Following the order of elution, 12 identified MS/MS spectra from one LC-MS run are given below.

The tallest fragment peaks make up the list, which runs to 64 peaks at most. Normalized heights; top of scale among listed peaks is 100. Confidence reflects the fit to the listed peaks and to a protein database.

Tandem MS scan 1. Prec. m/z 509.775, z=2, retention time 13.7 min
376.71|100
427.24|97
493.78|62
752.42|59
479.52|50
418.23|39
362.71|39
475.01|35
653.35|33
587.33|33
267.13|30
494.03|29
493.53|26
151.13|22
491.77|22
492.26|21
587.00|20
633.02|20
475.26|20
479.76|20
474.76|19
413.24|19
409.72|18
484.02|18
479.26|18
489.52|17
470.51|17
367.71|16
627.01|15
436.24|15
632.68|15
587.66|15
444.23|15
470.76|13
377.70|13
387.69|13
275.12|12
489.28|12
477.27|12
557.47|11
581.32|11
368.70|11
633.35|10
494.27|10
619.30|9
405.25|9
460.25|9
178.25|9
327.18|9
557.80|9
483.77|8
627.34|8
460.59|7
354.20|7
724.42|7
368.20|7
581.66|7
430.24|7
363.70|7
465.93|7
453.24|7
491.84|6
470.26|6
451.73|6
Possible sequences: {"KRSSGHVTF": 0.90}
PTMs: none
Theoretical neutral mass: 1017.5356 Da
Bonds covered: 3 of 8
Observed mass: 1017.535 Da
Ion assignments: y_2 267.13, b_6^2 327.18, b_7-H2O^2 367.71, b_7-NH3^2 368.20, b_7^2 376.71, b_8-H2O^2 418.23, b_8^2 427.24, b_6 653.35, a_7 724.42, b_7 752.42

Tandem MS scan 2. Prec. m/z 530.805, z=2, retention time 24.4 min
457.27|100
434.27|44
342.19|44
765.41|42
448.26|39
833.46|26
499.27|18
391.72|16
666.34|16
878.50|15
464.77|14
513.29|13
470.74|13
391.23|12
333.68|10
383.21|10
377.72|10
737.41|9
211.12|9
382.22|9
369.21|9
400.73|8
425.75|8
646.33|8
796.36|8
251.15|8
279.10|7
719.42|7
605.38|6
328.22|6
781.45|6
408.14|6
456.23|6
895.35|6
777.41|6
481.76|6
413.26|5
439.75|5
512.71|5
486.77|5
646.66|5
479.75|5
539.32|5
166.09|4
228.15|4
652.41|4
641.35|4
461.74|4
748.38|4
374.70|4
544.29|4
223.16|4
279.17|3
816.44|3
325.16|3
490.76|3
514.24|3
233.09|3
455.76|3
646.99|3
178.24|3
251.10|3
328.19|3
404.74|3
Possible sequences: {"ARNNARVIF": 0.99}
PTMs: none
Theoretical neutral mass: 1059.5938 Da
Bonds covered: 5 of 8
Observed mass: 1059.595 Da
Ion assignments: y_1 166.09, b_2-NH3 211.12, b_2 228.15, y_2 279.17, b_3-NH3 325.16, b_6-NH3^2 333.68, b_3 342.19, b_7-NH3^2 383.21, b_7^2 391.72, b_8-NH3^2 439.75, b_8^2 448.26, b_4 456.23, y_8-NH3^2 486.77, y_5 605.38, b_6-NH3 666.34, y_6 719.42, b_7-NH3 765.41, y_7-NH3 816.44, y_7 833.46, b_8-NH3 878.50

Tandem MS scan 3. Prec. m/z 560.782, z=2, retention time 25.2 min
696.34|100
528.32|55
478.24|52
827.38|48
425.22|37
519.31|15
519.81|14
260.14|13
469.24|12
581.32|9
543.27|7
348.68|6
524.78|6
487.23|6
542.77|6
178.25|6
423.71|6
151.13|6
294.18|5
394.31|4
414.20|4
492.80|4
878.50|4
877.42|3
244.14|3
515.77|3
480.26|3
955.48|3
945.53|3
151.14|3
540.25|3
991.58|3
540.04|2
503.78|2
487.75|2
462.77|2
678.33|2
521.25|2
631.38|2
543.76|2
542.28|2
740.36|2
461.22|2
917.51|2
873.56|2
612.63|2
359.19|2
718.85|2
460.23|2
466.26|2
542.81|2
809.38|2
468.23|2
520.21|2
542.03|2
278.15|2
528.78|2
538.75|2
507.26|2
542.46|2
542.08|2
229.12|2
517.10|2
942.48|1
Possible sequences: {"SRHSLDMKF": 0.99}
PTMs: none
Theoretical neutral mass: 1119.5495 Da
Bonds covered: 7 of 8
Observed mass: 1119.549 Da
Ion assignments: internal LD 229.12, b_2 244.14, internal MK 260.14, y_2 294.18, b_6^2 348.68, b_7^2 414.20, y_3 425.22, b_4 468.23, b_8-H2O^2 469.24, b_8^2 478.24, y_4 540.25, b_5 581.32, b_6-H2O 678.33, b_6 696.34, y_6 740.36, b_7-H2O 809.38, b_7 827.38, y_7 877.42, b_8 955.48

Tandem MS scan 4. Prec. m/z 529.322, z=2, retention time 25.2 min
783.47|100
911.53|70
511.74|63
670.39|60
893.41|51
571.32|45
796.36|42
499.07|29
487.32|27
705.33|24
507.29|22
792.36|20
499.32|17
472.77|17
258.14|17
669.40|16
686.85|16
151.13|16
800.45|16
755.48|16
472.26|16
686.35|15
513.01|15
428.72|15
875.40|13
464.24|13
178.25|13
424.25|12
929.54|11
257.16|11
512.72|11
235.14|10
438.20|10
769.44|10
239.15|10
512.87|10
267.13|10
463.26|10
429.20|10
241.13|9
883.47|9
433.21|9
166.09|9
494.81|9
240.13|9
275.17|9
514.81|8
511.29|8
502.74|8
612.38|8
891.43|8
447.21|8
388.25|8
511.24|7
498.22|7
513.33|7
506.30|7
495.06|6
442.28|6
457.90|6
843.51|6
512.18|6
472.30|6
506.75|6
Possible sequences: {"TRLAEVIQK": 0.99}
PTMs: none
Theoretical neutral mass: 1056.6291 Da
Bonds covered: 5 of 8
Observed mass: 1056.629 Da
Ion assignments: b_2-NH3 241.13, y_2-H2O 257.16, y_2-NH3 258.14, y_2 275.17, y_3 388.25, b_4 442.28, y_4 487.32, b_5 571.32, b_6 670.39, a_7 755.48, b_7 783.47, b_8 911.53
Probable co-eluting peptide: TRMGPLINR, charge 2, m/z 529.30; its peaks: y_5 612.38, y_6 669.40, b_7 769.44, y_7 800.45

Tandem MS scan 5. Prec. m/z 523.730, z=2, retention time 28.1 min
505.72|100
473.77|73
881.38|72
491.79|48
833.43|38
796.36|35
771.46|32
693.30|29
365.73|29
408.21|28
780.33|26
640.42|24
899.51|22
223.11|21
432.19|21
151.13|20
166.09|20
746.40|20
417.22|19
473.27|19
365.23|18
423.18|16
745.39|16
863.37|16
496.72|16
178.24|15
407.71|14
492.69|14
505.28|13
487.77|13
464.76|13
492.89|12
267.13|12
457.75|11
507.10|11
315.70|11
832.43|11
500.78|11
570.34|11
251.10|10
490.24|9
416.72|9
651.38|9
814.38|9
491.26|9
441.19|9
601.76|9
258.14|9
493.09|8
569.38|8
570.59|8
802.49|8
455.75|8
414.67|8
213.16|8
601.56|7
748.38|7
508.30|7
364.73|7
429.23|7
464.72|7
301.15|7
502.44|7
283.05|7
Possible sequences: {"SYNRGDSTF": 0.99}
PTMs: none
Theoretical neutral mass: 1045.4465 Da
Bonds covered: 4 of 8
Observed mass: 1045.445 Da
Ion assignments: y_1 166.09, a_2 223.11, b_2 251.10, y_2 267.13, b_8-H2O^2 432.19, b_8^2 441.19, b_6 693.30, b_7 780.33, y_7 796.36, b_8-H2O 863.37, b_8 881.38

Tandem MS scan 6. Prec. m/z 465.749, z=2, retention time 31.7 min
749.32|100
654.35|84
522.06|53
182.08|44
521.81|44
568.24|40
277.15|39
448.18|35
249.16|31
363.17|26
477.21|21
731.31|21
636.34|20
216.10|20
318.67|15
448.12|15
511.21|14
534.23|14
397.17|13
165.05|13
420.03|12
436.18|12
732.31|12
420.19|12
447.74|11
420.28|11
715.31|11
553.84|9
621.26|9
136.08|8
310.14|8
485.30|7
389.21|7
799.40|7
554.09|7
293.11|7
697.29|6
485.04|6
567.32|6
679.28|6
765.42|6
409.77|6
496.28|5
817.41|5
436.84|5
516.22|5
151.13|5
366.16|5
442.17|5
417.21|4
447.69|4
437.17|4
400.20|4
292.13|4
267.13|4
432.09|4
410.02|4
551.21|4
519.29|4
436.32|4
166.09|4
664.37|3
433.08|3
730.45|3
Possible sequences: {"IYSATKTF": 0.99}
PTMs: none
Theoretical neutral mass: 929.4858 Da
Bonds covered: 6 of 7
Observed mass: 929.483 Da
Ion assignments: imm Y 136.08, y_1 166.09, a_2 249.16, y_2 267.13, b_2 277.15, y_6-H2O^2 318.67, y_7-H2O^2 400.20, b_4-H2O 417.21, y_4 496.28, y_5 567.32, y_6-H2O 636.34, y_6 654.35, b_6 664.37, b_7 765.42, y_7-H2O 799.40, y_7 817.41
Probable co-eluting peptide: SQFGGGSQY, charge 2, m/z 465.70; its peaks: y_1 182.08, b_2 216.10, y_2 310.14, b_3 363.17, y_3 397.17, b_4 420.19, b_5 477.21, y_5 511.21, b_6 534.23, y_6 568.24, b_7 621.26, y_7 715.31, b_8 749.32

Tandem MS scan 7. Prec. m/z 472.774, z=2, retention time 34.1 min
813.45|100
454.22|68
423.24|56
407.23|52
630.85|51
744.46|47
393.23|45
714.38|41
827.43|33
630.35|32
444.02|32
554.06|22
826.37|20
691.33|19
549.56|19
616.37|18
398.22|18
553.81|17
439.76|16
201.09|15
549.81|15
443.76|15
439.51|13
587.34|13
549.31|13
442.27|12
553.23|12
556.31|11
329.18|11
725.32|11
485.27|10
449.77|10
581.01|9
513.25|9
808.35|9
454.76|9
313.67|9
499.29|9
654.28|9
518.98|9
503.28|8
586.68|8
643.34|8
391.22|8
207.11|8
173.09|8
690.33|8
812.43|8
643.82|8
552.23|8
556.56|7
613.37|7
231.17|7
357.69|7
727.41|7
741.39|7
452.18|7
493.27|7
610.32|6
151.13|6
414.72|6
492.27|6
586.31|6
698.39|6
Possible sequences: {"AEKLGGSAVI": 0.99}
PTMs: none
Theoretical neutral mass: 943.5338 Da
Bonds covered: 8 of 9
Observed mass: 943.533 Da
Ion assignments: a_2 173.09, b_2 201.09, y_2 231.17, b_3 329.18, b_8^2 357.69, b_9-H2O^2 398.22, b_9^2 407.23, b_4 442.27, y_6-H2O 485.27, b_5 499.29, y_6 503.28, b_6 556.31, y_7 616.37, b_7 643.34, b_8 714.38, y_8 744.46, b_9 813.45

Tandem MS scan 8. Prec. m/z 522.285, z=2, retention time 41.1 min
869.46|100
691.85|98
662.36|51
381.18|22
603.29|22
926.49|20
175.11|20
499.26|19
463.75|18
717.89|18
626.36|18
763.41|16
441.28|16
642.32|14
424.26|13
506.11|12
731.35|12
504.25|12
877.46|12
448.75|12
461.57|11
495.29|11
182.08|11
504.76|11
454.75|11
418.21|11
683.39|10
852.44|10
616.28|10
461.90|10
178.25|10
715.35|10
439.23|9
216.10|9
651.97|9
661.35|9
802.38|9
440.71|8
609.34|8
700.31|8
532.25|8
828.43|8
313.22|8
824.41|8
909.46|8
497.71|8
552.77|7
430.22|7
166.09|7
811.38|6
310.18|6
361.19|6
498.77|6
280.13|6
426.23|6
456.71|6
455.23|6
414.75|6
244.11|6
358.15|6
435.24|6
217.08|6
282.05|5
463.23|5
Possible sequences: {"KLAQANGWGV": 0.99}
PTMs: none
Theoretical neutral mass: 1042.5560 Da
Bonds covered: 8 of 9
Observed mass: 1042.555 Da
Ion assignments: y_2 175.11, internal GW 244.11, b_3 313.22, internal NGW 358.15, y_3 361.19, y_4 418.21, b_4-NH3 424.26, b_8-H2O^2 426.23, b_8^2 435.24, b_4 441.28, b_9-NH3^2 455.23, b_9^2 463.75, b_5-NH3 495.29, y_5 532.25, y_6 603.29, b_6-NH3 609.34, b_6 626.36, b_7 683.39, y_7 731.35, y_8 802.38, b_8-NH3 852.44, b_8 869.46, b_9-NH3 909.46, b_9 926.49

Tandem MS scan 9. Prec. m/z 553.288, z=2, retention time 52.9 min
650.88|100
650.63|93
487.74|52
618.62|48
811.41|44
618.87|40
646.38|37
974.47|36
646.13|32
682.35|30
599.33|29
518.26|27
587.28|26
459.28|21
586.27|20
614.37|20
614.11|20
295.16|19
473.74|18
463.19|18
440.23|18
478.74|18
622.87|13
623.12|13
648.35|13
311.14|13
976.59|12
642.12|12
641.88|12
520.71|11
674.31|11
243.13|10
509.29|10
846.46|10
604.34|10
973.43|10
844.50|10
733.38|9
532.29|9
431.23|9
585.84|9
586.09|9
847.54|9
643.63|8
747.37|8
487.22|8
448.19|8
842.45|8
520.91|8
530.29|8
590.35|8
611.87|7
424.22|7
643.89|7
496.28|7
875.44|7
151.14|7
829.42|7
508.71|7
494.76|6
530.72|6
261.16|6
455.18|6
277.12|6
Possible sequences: {"GRIASYYYL": 0.90}
PTMs: none
Theoretical neutral mass: 1104.5604 Da
Bonds covered: 3 of 8
Observed mass: 1104.561 Da
Ion assignments: y_2 295.16, b_8-H2O^2 478.74, b_8^2 487.74, b_6 648.35, b_7 811.41, b_8 974.47

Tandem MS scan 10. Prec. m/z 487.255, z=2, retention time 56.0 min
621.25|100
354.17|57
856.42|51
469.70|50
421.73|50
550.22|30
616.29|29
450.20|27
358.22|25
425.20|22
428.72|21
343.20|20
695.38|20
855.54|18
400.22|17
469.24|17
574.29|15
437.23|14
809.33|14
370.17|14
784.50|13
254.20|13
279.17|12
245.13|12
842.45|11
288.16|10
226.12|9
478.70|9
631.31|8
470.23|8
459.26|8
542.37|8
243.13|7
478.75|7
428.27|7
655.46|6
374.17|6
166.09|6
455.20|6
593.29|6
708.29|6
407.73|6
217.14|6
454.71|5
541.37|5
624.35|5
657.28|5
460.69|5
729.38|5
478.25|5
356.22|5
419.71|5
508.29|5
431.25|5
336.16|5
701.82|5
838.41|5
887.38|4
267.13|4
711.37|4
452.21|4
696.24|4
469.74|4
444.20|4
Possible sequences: {"MLIESGPQV": 0.99}
PTMs: none
Theoretical neutral mass: 972.4950 Da
Bonds covered: 5 of 8
Observed mass: 972.495 Da
Ion assignments: a_2 217.14, b_2 245.13, y_3 343.20, internal LIE 356.22, b_3 358.22, internal SGPQ 370.17, y_4 400.22, y_5-NH3 470.23, precursor-H2O^2 478.25, b_5 574.29, y_6 616.29, b_6 631.31, y_7-H2O 711.37, y_7 729.38, b_8-H2O 838.41, b_8 856.42
Probable co-eluting peptide: AESDFASTF, charge 2, m/z 487.71; its peaks: y_1 166.09, y_2 267.13, y_3 354.17, y_4 425.20, b_5 550.22, b_6 621.25, b_7 708.29, b_8 809.33

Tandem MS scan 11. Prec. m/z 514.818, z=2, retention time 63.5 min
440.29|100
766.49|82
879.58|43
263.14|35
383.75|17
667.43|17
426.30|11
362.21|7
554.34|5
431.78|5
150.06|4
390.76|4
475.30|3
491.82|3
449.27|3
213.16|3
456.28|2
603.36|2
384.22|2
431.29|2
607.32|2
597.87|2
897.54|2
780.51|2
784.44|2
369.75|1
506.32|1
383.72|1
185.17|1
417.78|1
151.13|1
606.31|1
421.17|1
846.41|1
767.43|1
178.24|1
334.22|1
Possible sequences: {"GRVIQIVLM": 0.98}
PTMs: none
Theoretical neutral mass: 1027.6212 Da
Bonds covered: 5 of 8
Observed mass: 1027.621 Da
Ion assignments: y_1 150.06, internal VI-CO 185.17, internal VI 213.16, y_2 263.14, b_6^2 334.22, y_3 362.21, b_7^2 383.75, b_8-H2O^2 431.29, b_8-NH3^2 431.78, b_8^2 440.29, y_4 475.30, b_5 554.34, y_5 603.36, b_6 667.43, b_7 766.49, b_8 879.58

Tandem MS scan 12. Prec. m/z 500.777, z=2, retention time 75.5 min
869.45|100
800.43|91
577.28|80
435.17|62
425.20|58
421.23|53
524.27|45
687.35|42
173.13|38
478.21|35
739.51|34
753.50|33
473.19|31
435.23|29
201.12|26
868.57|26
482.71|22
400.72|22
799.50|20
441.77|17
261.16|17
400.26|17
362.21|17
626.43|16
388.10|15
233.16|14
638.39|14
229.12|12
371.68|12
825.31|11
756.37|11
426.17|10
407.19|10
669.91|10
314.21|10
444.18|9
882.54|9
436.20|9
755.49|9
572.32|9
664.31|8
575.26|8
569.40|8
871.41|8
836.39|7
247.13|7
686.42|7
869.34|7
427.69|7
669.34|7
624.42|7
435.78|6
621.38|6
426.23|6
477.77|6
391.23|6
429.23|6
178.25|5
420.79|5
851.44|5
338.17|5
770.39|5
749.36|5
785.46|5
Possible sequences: {"SLLDGHFVL": 0.99}
PTMs: none
Theoretical neutral mass: 999.5389 Da
Bonds covered: 5 of 8
Observed mass: 999.539 Da
Ion assignments: a_2 173.13, b_2 201.12, b_3 314.21, y_7^2 400.72, b_8-H2O^2 426.23, b_4 429.23, b_8^2 435.23, y_5 572.32, y_6-H2O 669.34, y_6 687.35, b_7 770.39, y_7 800.43, b_8-H2O 851.44, b_8 869.45
Probable co-eluting peptide: AYGWVSATF, charge 2, m/z 501.24; its peaks: y_3 338.17, y_4 425.20, b_4 478.21, y_5 524.27, b_5 577.28, b_6 664.31, b_8 836.39

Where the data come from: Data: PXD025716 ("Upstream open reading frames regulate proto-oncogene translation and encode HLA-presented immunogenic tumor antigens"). Origin (species): Homo sapiens. Sample conditions: material: CD34-enriched hematopoietic progenitor cells from mobilized blood; clinical group: benign (no hematological malignancy); extract: HLA class I peptides (W6/32 immunoaffinity); method: nano-LC-MS/MS, Orbitrap Fusion Lumos, CID, positive. There was no protease digestion in this experiment. Ion dissociation was performed by CID.